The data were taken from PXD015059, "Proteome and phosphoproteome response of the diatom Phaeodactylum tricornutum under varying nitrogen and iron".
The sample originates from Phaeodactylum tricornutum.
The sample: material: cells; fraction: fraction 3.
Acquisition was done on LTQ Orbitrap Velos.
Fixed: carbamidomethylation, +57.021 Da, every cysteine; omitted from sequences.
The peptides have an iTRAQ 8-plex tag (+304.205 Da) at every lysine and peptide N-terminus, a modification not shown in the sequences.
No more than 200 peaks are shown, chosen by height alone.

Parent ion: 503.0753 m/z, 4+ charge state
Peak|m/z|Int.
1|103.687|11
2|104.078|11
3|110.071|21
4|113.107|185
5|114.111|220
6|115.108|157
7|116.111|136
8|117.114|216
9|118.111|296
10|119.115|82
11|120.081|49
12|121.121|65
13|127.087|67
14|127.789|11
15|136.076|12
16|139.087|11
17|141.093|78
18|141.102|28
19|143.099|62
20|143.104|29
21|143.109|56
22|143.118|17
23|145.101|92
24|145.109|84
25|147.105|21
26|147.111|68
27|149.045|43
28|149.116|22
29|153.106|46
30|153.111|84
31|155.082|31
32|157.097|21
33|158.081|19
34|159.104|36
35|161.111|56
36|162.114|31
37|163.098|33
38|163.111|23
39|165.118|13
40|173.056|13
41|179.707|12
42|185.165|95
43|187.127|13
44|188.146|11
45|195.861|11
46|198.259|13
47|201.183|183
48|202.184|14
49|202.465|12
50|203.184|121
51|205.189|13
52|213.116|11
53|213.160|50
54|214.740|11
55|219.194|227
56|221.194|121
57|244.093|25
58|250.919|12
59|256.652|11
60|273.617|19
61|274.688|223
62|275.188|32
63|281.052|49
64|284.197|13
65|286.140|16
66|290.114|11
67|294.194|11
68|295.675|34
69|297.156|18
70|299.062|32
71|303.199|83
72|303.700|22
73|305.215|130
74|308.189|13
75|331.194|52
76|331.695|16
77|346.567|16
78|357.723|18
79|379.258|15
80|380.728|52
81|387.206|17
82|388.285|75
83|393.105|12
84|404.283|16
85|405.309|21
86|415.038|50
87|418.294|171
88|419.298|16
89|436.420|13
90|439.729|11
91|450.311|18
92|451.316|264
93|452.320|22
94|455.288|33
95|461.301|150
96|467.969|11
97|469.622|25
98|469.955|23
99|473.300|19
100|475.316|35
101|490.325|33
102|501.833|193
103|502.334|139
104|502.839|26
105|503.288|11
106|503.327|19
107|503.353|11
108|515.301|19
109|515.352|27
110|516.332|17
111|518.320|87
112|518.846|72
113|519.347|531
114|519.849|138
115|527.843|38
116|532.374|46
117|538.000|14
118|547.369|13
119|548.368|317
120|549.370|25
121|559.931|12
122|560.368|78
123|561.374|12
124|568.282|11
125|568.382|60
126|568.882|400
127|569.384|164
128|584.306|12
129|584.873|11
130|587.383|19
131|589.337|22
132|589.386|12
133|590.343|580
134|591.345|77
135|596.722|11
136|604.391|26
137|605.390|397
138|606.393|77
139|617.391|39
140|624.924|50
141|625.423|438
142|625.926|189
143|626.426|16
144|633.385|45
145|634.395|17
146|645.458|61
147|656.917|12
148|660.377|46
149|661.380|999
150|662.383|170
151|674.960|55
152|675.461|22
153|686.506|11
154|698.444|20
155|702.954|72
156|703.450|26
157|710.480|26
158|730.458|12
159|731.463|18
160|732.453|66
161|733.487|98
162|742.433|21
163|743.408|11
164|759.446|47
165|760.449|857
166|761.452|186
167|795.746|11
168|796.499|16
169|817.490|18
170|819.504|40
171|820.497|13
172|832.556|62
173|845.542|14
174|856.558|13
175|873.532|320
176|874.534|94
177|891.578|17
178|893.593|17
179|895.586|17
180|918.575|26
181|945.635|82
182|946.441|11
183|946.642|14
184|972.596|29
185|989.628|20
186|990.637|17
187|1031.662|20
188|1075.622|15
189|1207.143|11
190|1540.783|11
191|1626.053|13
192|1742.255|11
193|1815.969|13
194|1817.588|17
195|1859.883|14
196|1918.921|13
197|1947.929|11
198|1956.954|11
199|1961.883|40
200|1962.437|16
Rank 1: IGDAVLVKGPK, 99%
Modified residues: only the fixed ones; Precursor error: -4.6 ppm; Matched intensity: 67%; Observed mass: 2008.272 Da; Residues the ladder does not order: none
What each peak is:
- 113.11: reporter ion
- 114.11: reporter ion
- 115.11: reporter ion
- 116.11: reporter ion
- 117.11: reporter ion
- 118.11: reporter ion
- 119.12: reporter ion
- 121.12: reporter ion
- 127.09: internal GP-CO
- 155.08: internal GP
- 173.06: internal GD
- 185.17: internal VL-CO
- 213.16: internal VL
- 244.09: internal GDA
- 274.69: y2++
- 275.19: y2++ M+1
- 284.20: internal AVL
- 286.14: internal DAV
- 303.20: y3++
- 303.70: y3++ M+1
- 305.22: tag ion
- 346.57: y4+++
- 418.29: b1
- 419.30: b1 M+1
- 450.31: y7+++
- 451.32: y1
- 452.32: y1 M+1
- 475.32: b2
- 490.33: internal KG
- 519.35: y4++
- 519.85: y4++ M+1
- 532.37: internal VK
- 548.37: y2
- 549.37: y2 M+1
- 560.37: y5-NH3++
- 568.88: y5++
- 569.38: y5++ M+1
- 587.38: y3-H2O
- 589.39: internal VKG
- 590.34: b3
- 591.35: b3 M+1
- 605.39: y3
- 606.39: y3 M+1
- 625.42: y6++
- 625.93: y6++ M+1
- 626.43: y6++ M+2
- 633.39: a4
- 634.40: a4 M+1
- 645.46: internal LVK
- 661.38: b4
- 662.38: b4 M+1
- 674.96: y7++
- 675.46: y7++ M+1
- 702.95: b8++
- 703.45: b8++ M+1
- 710.48: y8++
- 731.46: b9++
- 732.45: a5
- 742.43: b5-H2O
- 760.45: b5
- 761.45: b5 M+1
- 796.50: y10++
- 845.54: a6
- 873.53: b6
- 874.53: b6 M+1
- 972.60: b7